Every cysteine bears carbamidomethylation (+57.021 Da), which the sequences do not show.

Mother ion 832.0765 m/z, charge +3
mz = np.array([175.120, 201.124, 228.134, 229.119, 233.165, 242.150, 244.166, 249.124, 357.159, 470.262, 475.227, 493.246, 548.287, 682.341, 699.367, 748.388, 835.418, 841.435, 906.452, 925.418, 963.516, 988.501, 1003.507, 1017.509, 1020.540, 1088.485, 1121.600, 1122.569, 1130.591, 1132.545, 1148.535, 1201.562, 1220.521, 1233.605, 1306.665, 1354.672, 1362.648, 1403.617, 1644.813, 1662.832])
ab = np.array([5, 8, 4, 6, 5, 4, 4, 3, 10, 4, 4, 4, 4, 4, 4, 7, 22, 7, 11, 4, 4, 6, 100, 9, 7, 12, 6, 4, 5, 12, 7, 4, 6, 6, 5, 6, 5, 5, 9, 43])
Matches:
1. LATGENIAAFCLTEPASGSDAASIK | 90%
PTMs: only the fixed ones | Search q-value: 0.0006 | From protein: Very long-chain specific acyl-CoA dehydrogenase, mitochondrial (acadvl, A0AB32TU96) | Residues: 210-234 | Species: Danio rerio | Observed mass: 2493.208 Da | Order not shown by the fragments: L1-I7, G18-K25
Assigned peaks:
201.124,y4-NH3^2+
228.134,internal-NI
493.246,y11-H2O^2+
682.341,b7-NH3
699.367,b7
748.388,y8
835.418,y9
841.435,b9
906.452,y10
988.501,b10
1003.507,y11
1132.545,y12
1148.535,b11
1233.605,y13
1362.648,b13

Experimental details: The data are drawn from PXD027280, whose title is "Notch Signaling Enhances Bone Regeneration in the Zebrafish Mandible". Species sampled: Danio rerio. Experimental condition: material: regenerating mandible tissue. Proteolysis was carried out with trypsin. The instrument used was Q Exactive HF. Fragments with a clear isotope pattern were recalculated as singly charged ions.